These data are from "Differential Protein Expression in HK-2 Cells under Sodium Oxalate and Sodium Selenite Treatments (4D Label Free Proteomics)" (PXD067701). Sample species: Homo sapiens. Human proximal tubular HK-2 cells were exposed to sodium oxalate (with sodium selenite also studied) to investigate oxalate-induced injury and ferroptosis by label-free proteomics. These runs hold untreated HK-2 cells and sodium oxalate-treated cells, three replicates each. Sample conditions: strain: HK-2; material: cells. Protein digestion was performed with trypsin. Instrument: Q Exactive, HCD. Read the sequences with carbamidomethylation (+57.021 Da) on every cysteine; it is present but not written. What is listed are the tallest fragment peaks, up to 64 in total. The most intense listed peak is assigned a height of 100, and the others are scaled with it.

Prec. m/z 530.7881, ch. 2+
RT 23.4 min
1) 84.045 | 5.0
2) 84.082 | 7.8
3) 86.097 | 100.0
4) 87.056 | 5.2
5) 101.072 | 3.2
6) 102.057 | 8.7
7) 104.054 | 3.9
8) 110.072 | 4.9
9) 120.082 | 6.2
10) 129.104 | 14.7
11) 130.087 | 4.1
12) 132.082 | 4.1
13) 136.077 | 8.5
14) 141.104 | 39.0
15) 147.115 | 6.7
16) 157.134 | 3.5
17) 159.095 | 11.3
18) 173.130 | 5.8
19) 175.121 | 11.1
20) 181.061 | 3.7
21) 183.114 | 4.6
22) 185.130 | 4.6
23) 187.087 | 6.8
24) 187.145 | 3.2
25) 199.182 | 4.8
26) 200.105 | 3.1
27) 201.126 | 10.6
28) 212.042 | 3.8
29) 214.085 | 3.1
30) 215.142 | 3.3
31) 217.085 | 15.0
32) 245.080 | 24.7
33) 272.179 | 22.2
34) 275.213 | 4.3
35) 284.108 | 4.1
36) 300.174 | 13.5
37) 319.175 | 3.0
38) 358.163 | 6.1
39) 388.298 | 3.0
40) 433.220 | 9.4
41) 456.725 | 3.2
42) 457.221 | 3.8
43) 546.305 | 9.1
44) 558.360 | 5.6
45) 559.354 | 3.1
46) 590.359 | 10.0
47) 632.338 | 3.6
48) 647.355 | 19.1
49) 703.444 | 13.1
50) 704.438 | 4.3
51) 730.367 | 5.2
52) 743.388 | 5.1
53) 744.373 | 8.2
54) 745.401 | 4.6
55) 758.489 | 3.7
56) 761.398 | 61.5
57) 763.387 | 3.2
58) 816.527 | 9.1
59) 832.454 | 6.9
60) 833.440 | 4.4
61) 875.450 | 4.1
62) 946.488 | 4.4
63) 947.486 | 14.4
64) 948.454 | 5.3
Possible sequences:
- IWNTLNSGR, 0.99
PTMs: none
Elemental formula: C46H73N15O14
Explained intensity: 48%
Peptide ends: one end was not made by the enzyme
Order taken from the database: S7-G8
Annotated peaks:
1) 84.045 | 5.0 unknown
2) 84.082 | 7.8 unknown
3) 86.097 | 100.0 L/I immonium
4) 87.056 | 5.2 N immonium
5) 101.072 | 3.2 unknown
6) 102.057 | 8.7 unknown
7) 104.054 | 3.9 unknown
8) 110.072 | 4.9 unknown
9) 120.082 | 6.2 unknown
10) 129.104 | 14.7 unknown
11) 130.087 | 4.1 unknown
12) 132.082 | 4.1 unknown
13) 136.077 | 8.5 unknown
14) 141.104 | 39.0 unknown
15) 147.115 | 6.7 unknown
16) 157.134 | 3.5 unknown
17) 159.095 | 11.3 W immonium
18) 173.130 | 5.8 unknown
19) 175.121 | 11.1 y1
20) 181.061 | 3.7 unknown
21) 183.114 | 4.6 unknown
22) 185.130 | 4.6 unknown
23) 187.087 | 6.8 unknown
24) 187.145 | 3.2 TL-CO internal
25) 199.182 | 4.8 unknown
26) 200.105 | 3.1 unknown
27) 201.126 | 10.6 unknown
28) 212.042 | 3.8 unknown
29) 214.085 | 3.1 unknown
30) 215.142 | 3.3 TL internal
31) 217.085 | 15.0 unknown
32) 245.080 | 24.7 unknown
33) 272.179 | 22.2 a2
34) 275.213 | 4.3 unknown
35) 284.108 | 4.1 unknown
36) 300.174 | 13.5 b2
37) 319.175 | 3.0 y3
38) 358.163 | 6.1 unknown
39) 388.298 | 3.0 unknown
40) 433.220 | 9.4 y4
41) 456.725 | 3.2 unknown
42) 457.221 | 3.8 unknown
43) 546.305 | 9.1 y5
44) 558.360 | 5.6 unknown
45) 559.354 | 3.1 unknown
46) 590.359 | 10.0 unknown
47) 632.338 | 3.6 unknown
48) 647.355 | 19.1 y6
49) 703.444 | 13.1 unknown
50) 704.438 | 4.3 unknown
51) 730.367 | 5.2 unknown
52) 743.388 | 5.1 y7-H2O
53) 744.373 | 8.2 y7-NH3
54) 745.401 | 4.6 unknown
55) 758.489 | 3.7 unknown
56) 761.398 | 61.5 y7
57) 763.387 | 3.2 unknown
58) 816.527 | 9.1 unknown
59) 832.454 | 6.9 unknown
60) 833.440 | 4.4 unknown
61) 875.450 | 4.1 unknown
62) 946.488 | 4.4 unknown
63) 947.486 | 14.4 y8
64) 948.454 | 5.3 unknown